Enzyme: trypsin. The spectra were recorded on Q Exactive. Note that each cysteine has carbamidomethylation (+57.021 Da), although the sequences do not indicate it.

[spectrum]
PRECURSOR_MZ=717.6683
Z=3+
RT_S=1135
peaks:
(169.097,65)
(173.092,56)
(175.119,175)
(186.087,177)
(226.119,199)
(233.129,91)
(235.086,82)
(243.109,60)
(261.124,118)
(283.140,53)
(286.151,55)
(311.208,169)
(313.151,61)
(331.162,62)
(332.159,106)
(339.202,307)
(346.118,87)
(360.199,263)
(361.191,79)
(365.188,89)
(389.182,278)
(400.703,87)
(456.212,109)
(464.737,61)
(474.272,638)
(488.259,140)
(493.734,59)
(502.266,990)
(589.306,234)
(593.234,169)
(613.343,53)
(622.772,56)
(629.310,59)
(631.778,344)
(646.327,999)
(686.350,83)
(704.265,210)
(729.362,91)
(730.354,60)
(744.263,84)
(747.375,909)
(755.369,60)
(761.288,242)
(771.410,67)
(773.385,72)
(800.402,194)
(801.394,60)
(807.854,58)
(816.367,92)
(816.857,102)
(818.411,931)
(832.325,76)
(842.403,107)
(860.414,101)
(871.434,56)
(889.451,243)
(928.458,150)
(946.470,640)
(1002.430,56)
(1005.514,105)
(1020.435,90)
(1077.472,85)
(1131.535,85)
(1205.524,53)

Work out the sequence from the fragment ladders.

Precursor m/z = 717.6683, charge = 3+, neutral mass = 2149.983 Da.

The y ions, taken from the C-terminus, build up from water plus a proton (19.018):
y1 175.119: +156.101 = R
y3 360.199: +185.080 = a gap, perhaps A + N, or G + Q
y4 488.259: +128.060 = Q
y5 589.306: +101.047 = T
y6 646.327: +57.021 = G
y7 747.375: +101.048 = T
y8 818.411: +71.036 = A
y9 889.451: +71.040 = A
y10 946.470: +57.019 = G
From the end of the y ladder to the whole peptide (MH+): 1204.52 = a gap, not read here

Beginning at a proton (1.007), read the b ions from the N-terminus:
b2 261.124: +260.117 = a gap, perhaps L/I + M(+15.99), or P + Y
b3 332.159: +71.035 = A
b4 389.182: +57.023 = G
b5 502.266: +113.084 = L/I
b7 686.350: +184.084 = a gap, perhaps P + S
b8 773.385: +87.035 = S
b9 860.414: +87.029 = S
b11 1077.472: +217.058 = a gap, perhaps C(+57.02) + G
b12 1205.524: +128.052 = Q

What the steps support is <260.117>AGL<184.084>SS<217.058>QGAATGTQ<185.080>R; they leave the rest open. L = Leu or Ile.

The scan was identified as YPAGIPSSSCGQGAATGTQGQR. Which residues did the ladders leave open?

- YP: calculated 260.116, observed 260.117
- PS: calculated 184.085, observed 184.084
- C(cam)G: calculated 217.052, observed 217.058
- GQ: calculated 185.080, observed 185.080
Peptide mass: 2149.981 Da (calculated).

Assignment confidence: 95%
Explained peaks: y1 (175.119); y3 (360.199); y4 (488.259); y5 (589.306); y6 (646.327); y7 (747.375); y8 (818.411); y9 (889.451); y10 (946.470); b2 (261.124); b3 (332.159); b4 (389.182); b5 (502.266); b7 (686.350); b8 (773.385); b9 (860.414); b11 (1077.472); b12 (1205.524); y2-NH3 (286.151); y7-H2O (729.362); y7-NH3 (730.354); y7-H2O++ (365.188); y8-H2O (800.402); y8-H2O++ (400.703); y9-H2O (871.434); y10-H2O (928.458); y10-H2O++ (464.737); y17-H2O++ (816.367); y17-NH3++ (816.857); b8-H2O (755.369); b9-H2O (842.403); b10-H2O (1002.430); a2 (233.129); a5 (474.272); int(PA) (169.097); int(AT) (173.092); int(GQ) (186.087); int(PAG) (226.119); int(GQG) (243.109); int(ATGT) (331.162); int(PAGI) (339.202); int(CGQ) (346.118)